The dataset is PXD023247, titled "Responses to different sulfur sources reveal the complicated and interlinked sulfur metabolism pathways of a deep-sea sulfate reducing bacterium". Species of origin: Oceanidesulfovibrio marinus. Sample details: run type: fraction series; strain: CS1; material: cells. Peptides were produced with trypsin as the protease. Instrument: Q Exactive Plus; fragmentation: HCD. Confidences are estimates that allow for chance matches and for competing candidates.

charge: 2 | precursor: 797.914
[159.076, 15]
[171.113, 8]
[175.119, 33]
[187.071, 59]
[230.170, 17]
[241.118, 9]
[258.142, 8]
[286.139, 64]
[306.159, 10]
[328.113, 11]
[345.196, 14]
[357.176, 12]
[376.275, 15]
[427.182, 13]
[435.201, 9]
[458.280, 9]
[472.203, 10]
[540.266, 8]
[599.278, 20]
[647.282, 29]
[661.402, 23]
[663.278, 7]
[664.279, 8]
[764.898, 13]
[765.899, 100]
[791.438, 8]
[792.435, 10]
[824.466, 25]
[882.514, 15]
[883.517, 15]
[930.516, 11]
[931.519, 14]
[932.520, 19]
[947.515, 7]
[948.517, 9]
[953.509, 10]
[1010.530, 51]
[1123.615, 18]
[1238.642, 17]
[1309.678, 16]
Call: DAVADLGEYPYLIR
Posterior probability: 99%
Modifications: none | Formula: C73H111N17O23 | Calculated monoisotopic mass: 1593.8039 Da | Cleavages seen: 9 of 13 | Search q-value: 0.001 | Protein's organism: Oceanidesulfovibrio marinus | Residues whose order the peaks leave open: D1-A2, P10-I13
Identified fragments:
ion	m/z
y1	175.119
y5	661.402
y6	824.466
y7	953.509
y8	1010.530
y9	1123.615
y10	1238.642
y11	1309.678
b2	187.071
b3	286.139
b4	357.176
b5	472.203
a2	159.076
a3	258.142
int. AV	171.113